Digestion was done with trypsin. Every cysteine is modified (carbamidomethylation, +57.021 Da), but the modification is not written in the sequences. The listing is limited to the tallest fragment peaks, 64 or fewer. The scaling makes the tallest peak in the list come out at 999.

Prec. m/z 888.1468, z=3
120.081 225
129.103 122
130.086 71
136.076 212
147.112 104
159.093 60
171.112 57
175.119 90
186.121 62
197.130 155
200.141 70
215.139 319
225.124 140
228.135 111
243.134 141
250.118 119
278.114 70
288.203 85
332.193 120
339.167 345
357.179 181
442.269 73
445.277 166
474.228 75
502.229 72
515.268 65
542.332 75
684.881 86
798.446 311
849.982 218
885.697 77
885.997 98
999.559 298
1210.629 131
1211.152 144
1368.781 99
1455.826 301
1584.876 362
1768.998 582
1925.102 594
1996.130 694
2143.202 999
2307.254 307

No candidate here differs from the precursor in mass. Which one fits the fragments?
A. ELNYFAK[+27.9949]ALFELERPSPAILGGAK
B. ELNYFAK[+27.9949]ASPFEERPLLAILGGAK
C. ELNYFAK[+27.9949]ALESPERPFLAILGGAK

C, ELNYFAK[+27.9949]ALESPERPFLAILGGAK.

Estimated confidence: 0.85
Peaks accounted for: 147.112 (y1), 332.193 (y4), 445.277 (y5), 1368.781 (y13), 1455.826 (y14), 1584.876 (y15), 1768.998 (y17), 1925.102 (y18), 1996.130 (y19), 2143.202 (y20), 1210.629 (y22++), 243.134 (b2), 357.179 (b3), 129.103 (y1-H2O), 130.086 (y1-NH3), 200.141 (y2-H2O), 225.124 (b2-H2O), 339.167 (b3-H2O), 502.229 (b4-H2O), 474.228 (b8-H2O++), 215.139 (a2), 171.112 (LG internal), 228.135 (LN internal), 250.118 (NY-CO internal), 278.114 (NY internal), 542.332 (PFLAI internal), 120.081 (imm(F)), 136.076 (imm(Y))